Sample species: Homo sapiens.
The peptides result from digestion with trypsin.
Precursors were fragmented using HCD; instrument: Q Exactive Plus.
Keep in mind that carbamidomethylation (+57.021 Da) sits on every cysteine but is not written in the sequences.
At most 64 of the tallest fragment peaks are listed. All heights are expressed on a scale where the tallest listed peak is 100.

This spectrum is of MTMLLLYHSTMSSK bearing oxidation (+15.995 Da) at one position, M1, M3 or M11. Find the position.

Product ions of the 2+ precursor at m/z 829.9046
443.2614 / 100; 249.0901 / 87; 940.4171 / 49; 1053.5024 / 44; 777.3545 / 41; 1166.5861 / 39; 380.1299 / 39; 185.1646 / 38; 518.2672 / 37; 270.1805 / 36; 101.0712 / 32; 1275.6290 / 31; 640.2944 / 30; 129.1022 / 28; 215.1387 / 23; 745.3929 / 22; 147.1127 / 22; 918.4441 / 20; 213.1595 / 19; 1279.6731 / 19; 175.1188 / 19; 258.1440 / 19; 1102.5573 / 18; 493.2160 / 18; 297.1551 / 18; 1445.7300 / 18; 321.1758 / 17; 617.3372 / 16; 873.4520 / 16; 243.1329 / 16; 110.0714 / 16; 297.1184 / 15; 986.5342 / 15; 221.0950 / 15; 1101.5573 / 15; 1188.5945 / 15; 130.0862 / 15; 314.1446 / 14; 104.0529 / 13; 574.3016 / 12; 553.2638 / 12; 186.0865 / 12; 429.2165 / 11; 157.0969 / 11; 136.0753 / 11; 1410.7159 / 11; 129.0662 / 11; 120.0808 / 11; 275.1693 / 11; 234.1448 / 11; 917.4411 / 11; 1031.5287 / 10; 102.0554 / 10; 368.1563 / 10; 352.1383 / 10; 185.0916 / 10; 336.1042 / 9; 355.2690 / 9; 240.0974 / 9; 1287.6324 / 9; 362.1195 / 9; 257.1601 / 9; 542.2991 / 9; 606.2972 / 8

M1 fits b2 at 249.0901 and y12 at 1410.7159; the alternative, M3, fails to. The ion evidence from b2 at 249.0901, y8 at 940.4171 and y9 at 1053.5024 matches a modified M1 and not a modification on M11. Modification site M1, peptide M(ox)TMLLLYHSTMSSK.

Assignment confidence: secure
Annotation:
147.11 → y1
234.14 → y2
321.18 → y3
553.26 → y5
640.29 → y6
777.35 → y7
940.42 → y8
1053.50 → y9
1166.59 → y10
1279.67 → y11
1410.72 → y12
249.09 → b2
380.13 → b3
493.22 → b4
606.30 → b5
129.10 → y1-H2O
130.09 → y1-NH3
185.09 → b2-CH4SO
362.12 → b3-H2O
429.22 → b4-CH4SO
542.30 → b5-CH4SO
221.10 → a2
352.14 → a3
104.05 → M immonium
110.07 → H immonium
136.08 → Y immonium
Probable co-eluting peptide: LEQGQAIDDLMPAQK, 2+, precursor 828.92. Ions: b2 243.13, y2 275.17, y4 443.26, y5 574.30, y8 917.44, y10 1101.56